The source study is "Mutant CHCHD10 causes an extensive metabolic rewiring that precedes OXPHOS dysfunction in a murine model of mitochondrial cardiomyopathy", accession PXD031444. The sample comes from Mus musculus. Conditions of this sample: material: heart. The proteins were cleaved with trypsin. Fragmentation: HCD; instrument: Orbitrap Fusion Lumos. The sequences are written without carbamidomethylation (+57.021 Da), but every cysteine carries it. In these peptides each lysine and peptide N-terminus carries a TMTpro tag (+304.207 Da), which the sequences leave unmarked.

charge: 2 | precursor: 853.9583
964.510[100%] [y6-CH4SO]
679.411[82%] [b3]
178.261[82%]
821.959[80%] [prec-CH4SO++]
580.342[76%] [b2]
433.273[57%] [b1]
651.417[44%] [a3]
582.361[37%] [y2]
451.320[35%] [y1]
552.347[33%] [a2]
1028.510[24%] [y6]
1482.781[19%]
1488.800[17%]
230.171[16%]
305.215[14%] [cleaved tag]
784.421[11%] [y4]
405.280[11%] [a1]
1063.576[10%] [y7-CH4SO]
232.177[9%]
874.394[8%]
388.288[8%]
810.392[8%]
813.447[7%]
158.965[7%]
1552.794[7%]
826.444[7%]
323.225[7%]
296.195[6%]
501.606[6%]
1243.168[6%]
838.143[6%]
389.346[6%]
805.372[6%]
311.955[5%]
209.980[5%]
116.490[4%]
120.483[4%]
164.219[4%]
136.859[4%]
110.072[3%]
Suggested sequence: QFVPM[Oxidation]SDMK
Probability: 99%
Modified residues: oxidation on M5
Elemental formula: C63[13C]14H125N13[15N]4O21S2
Monoisotopic mass: 1705.9028 Da
Protein match: Titin (Ttn, A2ASS6)
Residues: 33781-33789
Precursor neutral mass: 1705.902 Da
Order not fixed by the main ion series: P4-M5, S6-D7